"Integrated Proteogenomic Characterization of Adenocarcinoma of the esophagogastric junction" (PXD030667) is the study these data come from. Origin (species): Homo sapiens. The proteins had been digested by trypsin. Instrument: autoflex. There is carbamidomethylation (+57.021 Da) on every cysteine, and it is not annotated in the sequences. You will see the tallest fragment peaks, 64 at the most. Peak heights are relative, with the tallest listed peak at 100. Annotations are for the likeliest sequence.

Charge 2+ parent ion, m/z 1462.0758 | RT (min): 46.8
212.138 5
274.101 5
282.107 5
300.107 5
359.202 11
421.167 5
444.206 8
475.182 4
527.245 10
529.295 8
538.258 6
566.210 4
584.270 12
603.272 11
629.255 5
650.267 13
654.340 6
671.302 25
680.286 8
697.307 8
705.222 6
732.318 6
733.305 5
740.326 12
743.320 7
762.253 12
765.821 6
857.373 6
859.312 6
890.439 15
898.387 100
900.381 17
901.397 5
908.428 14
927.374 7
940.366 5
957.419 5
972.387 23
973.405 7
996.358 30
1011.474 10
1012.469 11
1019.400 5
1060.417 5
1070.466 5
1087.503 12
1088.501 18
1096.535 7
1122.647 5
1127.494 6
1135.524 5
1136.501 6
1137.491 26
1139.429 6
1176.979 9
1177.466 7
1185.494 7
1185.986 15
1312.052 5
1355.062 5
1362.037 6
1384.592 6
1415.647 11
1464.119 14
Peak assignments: 898.387 is y8-H3PO4; 996.358 is y8; 671.302 is b8; 584.270 is b7; 740.326 is b9-H2O; 359.202 is y3; 603.272 is y5; 1012.469 is y9-H3PO4 isotope; 527.245 is b6; 1011.474 is y9-H3PO4; 732.318 is y6; 1384.592 is b15; 274.101 is SGE internal; 1312.052 is y26-H3PO4²⁺; 282.107 is b3-H2O
Sequences that fit: {"DSPLGGGSSGEDDPLGEEDLPS(ph)EEDSPR": "90%"}
Mods: phosphorylation on S22
Precursor error: -6.6 ppm
Matched intensity: 39%
Bonds covered: 8 of 27
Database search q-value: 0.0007
Species: Homo sapiens
Measured neutral mass: 2922.137 Da